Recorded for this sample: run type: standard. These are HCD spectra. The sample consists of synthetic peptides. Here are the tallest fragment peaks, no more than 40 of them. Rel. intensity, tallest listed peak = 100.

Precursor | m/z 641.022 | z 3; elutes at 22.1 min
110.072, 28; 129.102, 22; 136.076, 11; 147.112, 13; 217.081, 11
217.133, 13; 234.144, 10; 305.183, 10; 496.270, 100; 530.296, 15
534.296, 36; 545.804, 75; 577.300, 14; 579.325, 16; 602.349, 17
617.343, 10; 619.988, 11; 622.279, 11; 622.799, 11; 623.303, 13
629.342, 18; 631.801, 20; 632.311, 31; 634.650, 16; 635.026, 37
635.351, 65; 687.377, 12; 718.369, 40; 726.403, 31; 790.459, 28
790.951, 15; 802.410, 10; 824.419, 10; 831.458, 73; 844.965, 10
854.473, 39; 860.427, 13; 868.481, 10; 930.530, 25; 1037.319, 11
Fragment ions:
147.11,y1
234.14,y2
305.18,y3
530.30,y5
718.37,y7
831.46,y8
930.53,y9
534.30,y10++
726.40,y14++
790.46,y15++
868.48,y17++
579.33,y17+++
617.34,y18+++
854.47,b9
496.27,b10++
545.80,b11++
602.35,b12++
129.10,y1-H2O
687.38,b14-H2O++
635.03,prec-H2O+++
635.35,prec-NH3+++
110.07,Imm-H
Putative peptide: ANGVKPSTVHVISTPQASK
Estimated confidence: 99%
Calculated monoisotopic mass: 1920.0429 Da
Share of listed intensity explained: 74%
Backbone bonds with an ion: 12 of 18
Neutral mass: 1920.044 Da
Order not shown by the fragments: G3-V4, P6-V9, S13-T14, P15-Q16